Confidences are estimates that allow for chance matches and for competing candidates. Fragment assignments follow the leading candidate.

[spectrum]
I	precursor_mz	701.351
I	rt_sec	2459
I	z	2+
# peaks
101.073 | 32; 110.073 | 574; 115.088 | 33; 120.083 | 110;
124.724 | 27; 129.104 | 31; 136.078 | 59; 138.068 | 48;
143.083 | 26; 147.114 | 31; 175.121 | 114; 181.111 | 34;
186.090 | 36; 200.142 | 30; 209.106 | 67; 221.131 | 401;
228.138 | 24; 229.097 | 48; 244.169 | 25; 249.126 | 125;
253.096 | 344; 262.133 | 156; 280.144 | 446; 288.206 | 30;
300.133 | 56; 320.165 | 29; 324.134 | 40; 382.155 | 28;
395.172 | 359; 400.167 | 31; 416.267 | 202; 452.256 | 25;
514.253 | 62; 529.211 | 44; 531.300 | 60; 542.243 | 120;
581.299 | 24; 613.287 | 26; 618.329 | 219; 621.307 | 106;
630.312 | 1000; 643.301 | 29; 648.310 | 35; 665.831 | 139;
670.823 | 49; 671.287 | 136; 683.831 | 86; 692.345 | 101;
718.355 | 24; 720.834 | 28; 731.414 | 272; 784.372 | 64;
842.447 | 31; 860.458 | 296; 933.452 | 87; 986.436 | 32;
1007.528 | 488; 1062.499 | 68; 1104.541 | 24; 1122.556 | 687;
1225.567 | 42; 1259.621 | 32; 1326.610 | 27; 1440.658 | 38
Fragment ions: 101.073 (imm(Q)) | 110.073 (imm(H)) | 115.088 (a2+) | 120.083 (imm(F)) | 143.083 (b2+) | 175.121 (y1+) | 181.111 (AH-CO internal) | 209.106 (AH internal) | 253.096 (HD internal) | 262.133 (b3-H2O+) | 280.144 (b3+) | 288.206 (y2+) | 324.134 (AHD internal) | 395.172 (b4+) | 400.167 (HDF internal) | 416.267 (y3+) | 529.211 (HDFE internal) | 531.300 (y4+) | 542.243 (b5+) | 618.329 (y5+) | 621.307 (y10-H2O++) | 630.312 (y10++) | 665.831 (y11++) | 671.287 (b6+) | 692.345 (precursor-H2O++) | 731.414 (y6+) | 784.372 (b7+) | 842.447 (y7-H2O+) | 860.458 (y7+) | 986.436 (b9+) | 1007.528 (y8+) | 1104.541 (y9-H2O+) | 1122.556 (y9+) | 1259.621 (y10+)
Ranked matches:
#1 AAHDFELSDQIR | very high, 99%
Chemical formula: C60H92N18O21 | Calculated monoisotopic mass: 1400.6684 Da | Explained intensity: 80% | Precursor neutral mass: 1400.687 Da | Residues the ladder does not order: none

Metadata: Conditions of this sample: material: bacterial cells; medium: meat simulation medium; time: exponential growth phase. The protease here was trypsin. Acquisition details: instrument Q Exactive HF-X, fragmentation HCD.